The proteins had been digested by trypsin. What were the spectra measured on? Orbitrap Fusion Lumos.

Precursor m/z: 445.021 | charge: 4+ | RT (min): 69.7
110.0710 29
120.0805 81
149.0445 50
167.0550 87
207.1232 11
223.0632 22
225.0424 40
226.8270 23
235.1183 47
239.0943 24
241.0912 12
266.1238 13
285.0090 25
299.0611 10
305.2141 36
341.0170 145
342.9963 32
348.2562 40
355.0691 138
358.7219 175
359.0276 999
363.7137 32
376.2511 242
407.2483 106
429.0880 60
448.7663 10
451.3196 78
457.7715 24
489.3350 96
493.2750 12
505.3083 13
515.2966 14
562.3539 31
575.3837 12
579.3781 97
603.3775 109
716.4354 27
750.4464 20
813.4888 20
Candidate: [+304.2071]-ALNFLTPHQK[+304.2071]
Match confidence: 99%
Alternative assignments: none
Modifications: a TMTpro tag on the N-terminus and a TMTpro tag on K10
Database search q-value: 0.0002
Neutral mass: 1776.055 Da
Ions assigned:
110.0710 29 imm H
120.0805 81 imm F
149.0445 50 ?
167.0550 87 ?
207.1232 11 ?
223.0632 22 ?
225.0424 40 ?
226.8270 23 ?
235.1183 47 ?
239.0943 24 ?
241.0912 12 ?
266.1238 13 ?
285.0090 25 ?
299.0611 10 ?
305.2141 36 whole tag
341.0170 145 ?
342.9963 32 ?
348.2562 40 a1
355.0691 138 ?
358.7219 175 y3²⁺
359.0276 999 ?
363.7137 32 ?
376.2511 242 b1
407.2483 106 y4²⁺
429.0880 60 ?
448.7663 10 y5-H2O²⁺
451.3196 78 y1
457.7715 24 y5²⁺
489.3350 96 b2
493.2750 12 ?
505.3083 13 y6-H2O²⁺
515.2966 14 ?
562.3539 31 y2-NH3
575.3837 12 a3
579.3781 97 y2
603.3775 109 b3
716.4354 27 y3
750.4464 20 b4
813.4888 20 y4